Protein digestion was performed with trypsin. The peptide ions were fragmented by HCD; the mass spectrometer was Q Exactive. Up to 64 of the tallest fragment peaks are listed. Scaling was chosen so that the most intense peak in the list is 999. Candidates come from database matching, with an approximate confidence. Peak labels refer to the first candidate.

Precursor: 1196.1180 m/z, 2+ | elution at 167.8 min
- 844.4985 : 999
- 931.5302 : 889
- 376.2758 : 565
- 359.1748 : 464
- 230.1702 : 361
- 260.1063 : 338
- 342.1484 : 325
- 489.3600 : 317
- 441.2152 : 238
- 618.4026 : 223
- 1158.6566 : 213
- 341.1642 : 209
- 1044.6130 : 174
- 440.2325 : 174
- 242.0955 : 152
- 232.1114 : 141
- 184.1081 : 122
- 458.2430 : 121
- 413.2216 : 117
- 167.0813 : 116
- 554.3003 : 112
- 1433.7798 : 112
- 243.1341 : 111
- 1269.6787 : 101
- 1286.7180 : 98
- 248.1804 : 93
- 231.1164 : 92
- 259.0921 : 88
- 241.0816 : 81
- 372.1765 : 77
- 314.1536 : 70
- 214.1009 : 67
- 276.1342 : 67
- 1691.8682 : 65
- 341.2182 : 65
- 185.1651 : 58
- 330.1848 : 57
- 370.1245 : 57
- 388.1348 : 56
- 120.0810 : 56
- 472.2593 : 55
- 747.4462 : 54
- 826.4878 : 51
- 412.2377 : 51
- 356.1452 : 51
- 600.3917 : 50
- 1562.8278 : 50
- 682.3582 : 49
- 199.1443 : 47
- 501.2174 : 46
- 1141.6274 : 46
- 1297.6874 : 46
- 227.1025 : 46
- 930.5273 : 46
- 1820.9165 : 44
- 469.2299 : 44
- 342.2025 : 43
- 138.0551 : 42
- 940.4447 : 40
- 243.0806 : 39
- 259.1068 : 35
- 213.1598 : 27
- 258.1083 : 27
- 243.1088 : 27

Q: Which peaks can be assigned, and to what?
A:
376.2758	y1 +K(tmt)
489.3600	y2 +L
618.4026	y3 +E
747.4462	y4 +E
844.4985	y5 +P
931.5302	y6 +S
1044.6130	y7 +I
1158.6566	y8 +N
1286.7180	y9 +Q
1433.7798	y10 +F
1562.8278	y11 +E
1691.8682	y12 +E
1820.9165	y13 +E
260.1063	b2 +QM
359.1748	b3 +V
458.2430	b4 +V
600.3917	y3-H2O
826.4878	y5-H2O
1141.6274	y8-NH3
1269.6787	y9-NH3
242.0955	b2-H2O
243.0806	b2-NH3
341.1642	b3-H2O
342.1484	b3-NH3
440.2325	b4-H2O
441.2152	b4-NH3
554.3003	b5-NH3
682.3582	b6-H2O
940.4447	b8-H2O
232.1114	a2
185.1651	internal VL-CO
199.1443	internal VV
213.1598	internal VL
227.1025	internal PE
231.1164	internal MV
241.0816	internal EE-H2O
243.1088	internal QN
243.1341	internal LE
259.0921	internal EE
276.1342	internal FQ
330.1848	internal MVV
342.2025	internal VLE
356.1452	internal PEE
370.1245	internal EEE-H2O
372.1765	internal LEE
388.1348	internal EEE
469.2299	internal PEEL
501.2174	internal LEEE
120.0810	imm. F
230.1702	cleaved tag

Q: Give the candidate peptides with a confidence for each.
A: QMVVLEEEFQNISPEELK(tmt)
Certainty: 99%

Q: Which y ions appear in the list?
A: y1, y2, y3, y4, y5, y6, y7, y8, y9, y10, y11, y12 and y13.

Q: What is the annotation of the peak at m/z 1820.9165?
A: The ion y13 gives the peak at m/z 1820.9165; it corresponds to the last 13 residues (EEEFQNISPEELK), charge 1+.

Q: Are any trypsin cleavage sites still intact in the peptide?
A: Count: 0.

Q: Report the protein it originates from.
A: Glia maturation factor gamma (GMFG, O60234), residues 41 to 58.